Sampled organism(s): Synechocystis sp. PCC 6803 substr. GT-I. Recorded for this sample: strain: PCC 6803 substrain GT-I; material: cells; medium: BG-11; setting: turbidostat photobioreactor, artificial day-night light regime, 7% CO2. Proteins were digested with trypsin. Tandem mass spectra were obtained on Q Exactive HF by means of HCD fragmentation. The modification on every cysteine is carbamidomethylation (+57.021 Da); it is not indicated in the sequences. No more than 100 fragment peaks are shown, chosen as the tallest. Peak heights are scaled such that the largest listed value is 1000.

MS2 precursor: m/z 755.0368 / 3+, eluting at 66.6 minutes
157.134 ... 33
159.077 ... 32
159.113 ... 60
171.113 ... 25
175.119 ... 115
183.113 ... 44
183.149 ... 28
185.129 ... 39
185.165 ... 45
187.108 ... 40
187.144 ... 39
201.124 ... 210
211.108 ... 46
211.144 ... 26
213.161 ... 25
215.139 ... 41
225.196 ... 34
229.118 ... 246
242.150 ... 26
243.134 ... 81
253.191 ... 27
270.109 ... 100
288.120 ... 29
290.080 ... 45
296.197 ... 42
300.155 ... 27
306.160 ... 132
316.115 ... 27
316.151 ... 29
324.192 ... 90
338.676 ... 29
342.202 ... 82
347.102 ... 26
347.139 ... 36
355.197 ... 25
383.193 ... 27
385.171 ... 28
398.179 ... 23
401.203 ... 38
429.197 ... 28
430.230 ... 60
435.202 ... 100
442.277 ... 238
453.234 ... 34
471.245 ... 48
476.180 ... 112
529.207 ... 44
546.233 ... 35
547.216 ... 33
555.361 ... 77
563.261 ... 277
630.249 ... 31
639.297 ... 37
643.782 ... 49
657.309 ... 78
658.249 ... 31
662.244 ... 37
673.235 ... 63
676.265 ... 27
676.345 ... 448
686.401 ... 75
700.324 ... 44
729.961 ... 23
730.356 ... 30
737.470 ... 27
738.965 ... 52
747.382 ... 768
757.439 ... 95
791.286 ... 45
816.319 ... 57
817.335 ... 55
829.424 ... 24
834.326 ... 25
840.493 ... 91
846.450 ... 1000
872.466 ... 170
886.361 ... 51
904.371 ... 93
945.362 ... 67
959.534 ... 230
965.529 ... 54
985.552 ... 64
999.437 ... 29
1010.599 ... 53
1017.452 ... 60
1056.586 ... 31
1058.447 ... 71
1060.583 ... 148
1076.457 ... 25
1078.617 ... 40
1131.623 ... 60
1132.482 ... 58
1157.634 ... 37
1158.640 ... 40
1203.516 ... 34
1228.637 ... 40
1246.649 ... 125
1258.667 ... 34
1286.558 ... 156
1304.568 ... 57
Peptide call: EVIEN(deam)ACSIDATIVAIQEMR (98%)
Elemental formula: C94H159N25O35S2
Monoisotopic mass: 2262.0872 Da
Error: +0.6 ppm
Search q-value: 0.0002
Species: Synechocystis sp.
Measured neutral mass: 2262.089 Da
Marked peaks: 157.134: internal AI-CO | 171.113: internal VA | 175.119: y1 | 185.129: internal AI | 185.165: internal VI-CO | 187.144: internal TI-CO | 201.124: a2 | 211.108: b2-H2O | 213.161: internal VI | 215.139: internal TI | 229.118: b2 | 242.150: internal IQ | 243.134: internal IE | 270.109: internal DAT-H2O | 288.120: internal DAT | 300.155: internal IDA | 306.160: y2 | 316.115: internal EN(deam)A | 316.151: internal SID | 324.192: b3-H2O | 338.676: y5^2 | 342.202: b3 | 347.102: internal N(deam)AC | 401.203: internal IDAT | 429.197: internal IEN(deam)A | 435.202: y3 | 453.234: b4-H2O | 471.245: b4 | 476.180: internal CSID | 546.233: y4-NH3 | 563.261: y4 | 639.297: b6-H2O | 657.309: b6 | 676.345: y5 | 730.356: y6-NH3 | 747.382: y6 | 817.335: b7 | 829.424: y7-NH3 | 846.450: y7 | 886.361: b8-H2O | 904.371: b8 | 959.534: y8 | 999.437: b9-H2O | 1017.452: b9 | 1060.583: y9 | 1131.623: y10 | 1132.482: b10 | 1203.516: b11 | 1228.637: y11-H2O | 1246.649: y11 | 1286.558: b12-H2O | 1304.568: b12